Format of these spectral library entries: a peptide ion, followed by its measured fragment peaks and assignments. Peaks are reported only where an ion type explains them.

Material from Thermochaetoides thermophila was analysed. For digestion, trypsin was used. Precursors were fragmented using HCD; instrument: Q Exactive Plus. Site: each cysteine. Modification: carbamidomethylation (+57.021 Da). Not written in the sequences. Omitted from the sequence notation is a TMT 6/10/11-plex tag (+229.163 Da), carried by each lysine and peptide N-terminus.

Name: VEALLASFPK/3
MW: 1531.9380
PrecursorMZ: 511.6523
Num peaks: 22
120.081 31 imm. F
230.170 6 tag ion
237.167 21 y2++
310.701 2 y3++
329.237 2 b1
376.275 16 y1
458.280 5 b2
473.327 100 y2
501.323 2 a3
529.317 23 b3
614.407 4 a4
620.396 6 y3
642.401 71 b4
707.428 8 y4
727.491 2 a5
755.485 28 b5
778.465 4 y5
826.523 12 b6
885.561 1 a7
895.544 26 b7-H2O
913.554 9 b7
1042.611 1 b8-H2O
Certainty: 99%

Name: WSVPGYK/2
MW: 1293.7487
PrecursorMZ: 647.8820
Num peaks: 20
136.075 2 imm. Y
230.169 32 tag ion
376.274 12 y1
388.253 7 a1
416.248 16 b1
475.286 3 a2
485.271 3 b2-H2O
503.280 30 b2
539.338 3 y2
574.354 13 a3
584.338 8 b3-H2O
596.359 6 y3
602.348 35 b3
638.876 4 precursor-H2O++
693.412 100 y4
756.424 2 b5
792.481 10 y5
879.513 19 y6
891.489 2 a6
919.485 4 b6
Certainty: 99%

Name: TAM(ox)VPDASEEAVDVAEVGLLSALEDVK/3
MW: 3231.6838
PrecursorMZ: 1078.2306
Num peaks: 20
230.169 20 tag ion
376.273 70 y1
475.344 33 y2
549.287 14 b3
590.369 41 y3
620.365 15 a4
629.242 19 internal PDASEE
648.356 100 b4
719.413 53 y4
832.494 59 y5
903.531 45 y6
931.467 42 b7
990.564 82 y7
1018.506 23 b8
1103.641 42 y8
1147.553 25 b9
1273.750 36 y10
1276.589 21 b10
1347.626 38 b11
1446.685 24 b12
Certainty: 99%

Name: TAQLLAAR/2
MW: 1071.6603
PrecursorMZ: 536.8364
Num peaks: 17
112.087 11 imm. R-NH3
158.092 19 y1-NH3
175.118 100 y1
229.129 20 y2-NH3
230.170 90 tag ion
246.155 15 y2
300.166 16 y3-NH3
331.217 14 b1
402.253 11 b2
527.832 21 precursor-H2O++
530.315 50 b3
643.397 82 b4
671.422 13 y6
742.456 36 y7
756.480 49 b5
827.518 46 b6
898.558 19 b7
Certainty: 99%

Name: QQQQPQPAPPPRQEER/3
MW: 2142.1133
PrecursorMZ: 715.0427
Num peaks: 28
175.118 49 y1
198.122 8 internal QP-CO
226.117 33 internal QP
230.169 19 tag ion
304.160 49 y2
330.232 10 a1
358.227 20 b1
486.284 23 b2
496.249 16 y8-NH3++
504.762 21 y8++
588.809 20 y10++
614.344 32 b3
701.361 37 y12++
709.033 22 precursor-H2O+++
709.367 41 precursor-NH3+++
725.376 8 b4-NH3
742.403 100 b4
829.423 9 y14++
884.941 7 y15-NH3++
893.453 26 y15++
920.484 52 b14++
967.513 35 b6
985.003 31 b15++
991.490 39 y8-NH3
1008.522 33 y8
1135.595 17 b8
1159.578 24 y10-NH3
1176.603 26 y10
Certainty: 99%